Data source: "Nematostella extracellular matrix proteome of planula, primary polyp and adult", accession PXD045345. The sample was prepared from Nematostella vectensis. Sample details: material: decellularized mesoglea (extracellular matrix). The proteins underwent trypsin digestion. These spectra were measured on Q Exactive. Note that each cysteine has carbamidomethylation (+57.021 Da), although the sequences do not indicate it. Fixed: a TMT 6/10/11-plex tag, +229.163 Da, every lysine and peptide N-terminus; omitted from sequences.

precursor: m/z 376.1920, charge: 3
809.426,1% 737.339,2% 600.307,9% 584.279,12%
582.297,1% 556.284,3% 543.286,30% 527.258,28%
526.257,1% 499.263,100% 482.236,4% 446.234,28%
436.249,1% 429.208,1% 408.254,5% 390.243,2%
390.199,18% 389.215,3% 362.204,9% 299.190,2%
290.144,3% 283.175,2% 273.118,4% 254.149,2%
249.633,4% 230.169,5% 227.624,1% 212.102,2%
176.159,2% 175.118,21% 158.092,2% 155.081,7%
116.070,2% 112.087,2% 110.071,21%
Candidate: CHGPGVDR (prob. 0.99)
PTMs: only the fixed ones; Intensity explained: 92%; Cleavages seen: 7 of 7; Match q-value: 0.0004; Source protein: Calponin-homology (CH) domain-containing protein (NEMVEDRAFT_v1g239614, A7RNL3); Position in protein: 1676-1683; Precursor neutral mass: 1125.554 Da
Fragment assignments: {"a2": 499.263, "y5": 543.286, "y4": 446.234, "b2": 527.258, "imm H": 110.071, "y1": 175.118, "b1": 390.199, "b3": 584.279, "y6": 600.307, "a1": 362.204, "internal GP": 155.081, "cleaved tag": 230.169, "y2-17": 273.118, "a3": 556.284, "y2": 290.144, "y3": 389.215, "y1-17": 158.092, "internal GPG": 212.102, "internal PGV": 254.149, "imm R-17": 112.087, "y6-18": 582.297, "y4-17": 429.208, "y5-17": 526.257}